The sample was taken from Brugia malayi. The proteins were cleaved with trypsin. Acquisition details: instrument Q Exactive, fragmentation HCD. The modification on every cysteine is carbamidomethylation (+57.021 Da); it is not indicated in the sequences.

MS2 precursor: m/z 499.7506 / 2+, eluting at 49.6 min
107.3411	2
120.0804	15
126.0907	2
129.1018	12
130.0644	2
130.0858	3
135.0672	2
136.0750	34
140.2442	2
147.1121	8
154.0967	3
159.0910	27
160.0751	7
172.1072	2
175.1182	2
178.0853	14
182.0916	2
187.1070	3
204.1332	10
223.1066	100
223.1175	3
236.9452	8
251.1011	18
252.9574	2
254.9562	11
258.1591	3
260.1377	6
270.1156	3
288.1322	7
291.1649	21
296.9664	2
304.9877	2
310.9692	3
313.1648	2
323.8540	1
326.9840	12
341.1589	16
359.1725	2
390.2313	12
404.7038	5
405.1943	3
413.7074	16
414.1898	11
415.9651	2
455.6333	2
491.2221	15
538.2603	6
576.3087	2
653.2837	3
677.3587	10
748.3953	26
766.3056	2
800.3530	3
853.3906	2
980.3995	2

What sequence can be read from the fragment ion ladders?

Precursor record: m/z 499.7506 | charge 2+ | neutral mass 997.487 Da.

y ladder, read from the C-terminal end, beginning with water plus a proton (19.018):
y1 147.1121: +128.0943 = K
y2 204.1332: +57.0211 = G
y3 291.1649: +87.0317 = S
y4 390.2313: +99.0664 = V
y5 576.3087: +186.0774 = W
y6 677.3587: +101.0500 = T
y7 748.3953: +71.0366 = A
Remainder from the last y ion to MH+: 250.10 = a gap consistent with S + Y

Partial sequence: <250.10>ATWVSGK.

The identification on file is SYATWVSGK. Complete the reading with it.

250.10 Da is SY, whose residues add up to 250.095.
The whole peptide comes to 997.487 Da, against 997.487 measured.

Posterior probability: 0.99
Fragment ions: [(223.1066, "a2+"), (136.0750, "Y immonium"), (159.0910, "W immonium"), (748.3953, "y7+"), (291.1649, "y3+"), (251.1011, "b2+"), (341.1589, "ATW-H2O internal"), (129.1018, "y1-H2O+"), (390.2313, "y4+"), (677.3587, "y6+"), (204.1332, "y2+"), (147.1121, "y1+"), (288.1322, "TW internal"), (260.1377, "TW-CO internal"), (130.0858, "y1-NH3+"), (187.1070, "y2-NH3+"), (576.3087, "y5+"), (359.1725, "ATW internal")]